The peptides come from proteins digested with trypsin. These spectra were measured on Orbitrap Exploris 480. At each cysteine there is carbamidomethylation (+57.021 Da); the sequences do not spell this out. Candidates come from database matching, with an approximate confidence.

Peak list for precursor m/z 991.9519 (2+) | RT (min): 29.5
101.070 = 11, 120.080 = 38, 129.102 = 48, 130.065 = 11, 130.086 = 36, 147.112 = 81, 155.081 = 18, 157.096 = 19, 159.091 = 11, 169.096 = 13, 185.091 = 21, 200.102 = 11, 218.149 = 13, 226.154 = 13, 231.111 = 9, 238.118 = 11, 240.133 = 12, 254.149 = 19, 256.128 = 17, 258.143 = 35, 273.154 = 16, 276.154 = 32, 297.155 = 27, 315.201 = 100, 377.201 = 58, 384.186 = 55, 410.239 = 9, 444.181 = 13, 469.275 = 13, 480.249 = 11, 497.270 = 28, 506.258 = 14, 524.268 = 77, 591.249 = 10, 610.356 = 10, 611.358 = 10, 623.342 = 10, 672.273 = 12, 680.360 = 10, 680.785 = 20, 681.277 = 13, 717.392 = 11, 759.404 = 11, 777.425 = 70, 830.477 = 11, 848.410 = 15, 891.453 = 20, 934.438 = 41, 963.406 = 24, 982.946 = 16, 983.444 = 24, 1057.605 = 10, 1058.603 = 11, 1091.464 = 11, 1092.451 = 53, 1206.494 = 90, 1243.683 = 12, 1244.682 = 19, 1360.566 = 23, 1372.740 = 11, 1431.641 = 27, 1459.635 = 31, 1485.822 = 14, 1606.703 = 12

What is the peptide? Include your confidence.
- DGDRFWWENPGVFTEK (secure)

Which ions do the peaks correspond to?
{"y1": 147.112, "y2": 276.154, "y3": 377.201, "y4": 524.268, "y5": 623.342, "y6": 680.360, "y8": 891.453, "y13 2+": 848.410, "y15 2+": 934.438, "b4": 444.181, "b5": 591.249, "b7": 963.406, "b8": 1092.451, "b9": 1206.494, "b11": 1360.566, "b11 2+": 680.785, "b12": 1459.635, "b13": 1606.703, "y1-H2O": 129.102, "y1-NH3": 130.086, "y2-H2O": 258.143, "y4-H2O": 506.258, "y7-H2O": 759.404, "b11-NH3 2+": 672.273, "a12": 1431.641, "parent-H2O 2+": 982.946, "parent-NH3 2+": 983.444, "internal PG": 155.081, "internal GV": 157.096, "internal PGV": 254.149, "immonium F": 120.080, "immonium W": 159.091}
Further peaks fit a co-eluting peptide: SPAQILQWQVLSNTVPAK (2+), giving b2 185.091, y2 218.149, b3 256.128, y3 315.201, b4 384.186, b5 497.270, b6 610.356